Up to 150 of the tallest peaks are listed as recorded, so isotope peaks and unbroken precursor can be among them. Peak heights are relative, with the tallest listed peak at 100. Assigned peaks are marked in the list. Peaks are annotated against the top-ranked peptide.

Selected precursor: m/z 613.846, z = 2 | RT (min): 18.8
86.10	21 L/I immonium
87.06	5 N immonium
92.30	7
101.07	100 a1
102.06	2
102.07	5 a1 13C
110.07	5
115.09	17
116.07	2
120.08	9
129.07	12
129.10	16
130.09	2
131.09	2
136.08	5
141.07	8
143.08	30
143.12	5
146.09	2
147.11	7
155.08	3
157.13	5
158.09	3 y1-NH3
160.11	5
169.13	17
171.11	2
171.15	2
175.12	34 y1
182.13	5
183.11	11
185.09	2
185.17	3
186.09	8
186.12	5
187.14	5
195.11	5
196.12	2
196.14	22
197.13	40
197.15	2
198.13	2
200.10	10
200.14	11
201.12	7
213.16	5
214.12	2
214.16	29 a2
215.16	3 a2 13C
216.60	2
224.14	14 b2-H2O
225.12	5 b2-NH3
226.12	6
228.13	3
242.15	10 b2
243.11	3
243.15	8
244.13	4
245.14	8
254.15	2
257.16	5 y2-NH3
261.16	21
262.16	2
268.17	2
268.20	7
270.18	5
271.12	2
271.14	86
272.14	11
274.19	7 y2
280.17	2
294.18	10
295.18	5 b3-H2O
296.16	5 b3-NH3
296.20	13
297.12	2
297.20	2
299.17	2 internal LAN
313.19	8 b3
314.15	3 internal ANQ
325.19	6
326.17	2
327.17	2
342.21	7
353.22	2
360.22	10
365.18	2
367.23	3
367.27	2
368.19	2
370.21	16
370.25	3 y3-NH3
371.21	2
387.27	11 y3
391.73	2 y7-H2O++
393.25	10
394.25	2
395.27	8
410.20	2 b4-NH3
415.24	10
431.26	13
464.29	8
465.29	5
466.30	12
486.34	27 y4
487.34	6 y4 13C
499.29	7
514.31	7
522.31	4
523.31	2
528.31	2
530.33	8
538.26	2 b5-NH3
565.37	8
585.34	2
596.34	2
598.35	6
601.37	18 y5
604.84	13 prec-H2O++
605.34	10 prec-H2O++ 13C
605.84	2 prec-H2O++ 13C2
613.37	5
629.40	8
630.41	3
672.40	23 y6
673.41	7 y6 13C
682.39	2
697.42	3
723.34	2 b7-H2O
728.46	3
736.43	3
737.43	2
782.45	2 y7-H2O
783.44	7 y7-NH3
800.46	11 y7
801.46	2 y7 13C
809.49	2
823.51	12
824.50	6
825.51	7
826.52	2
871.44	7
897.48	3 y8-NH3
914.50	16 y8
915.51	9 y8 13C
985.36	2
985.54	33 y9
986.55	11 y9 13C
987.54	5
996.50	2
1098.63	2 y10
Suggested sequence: QLANQADVLVR - 99%
PTMs: none | Elemental formula: C52H91N17O17 | Theoretical neutral mass: 1225.6779 Da | Bonds covered: 10 of 10 | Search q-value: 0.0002 | Order not fixed by the main ion series: none

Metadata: Digest: trypsin. Fragmentation mode: HCD.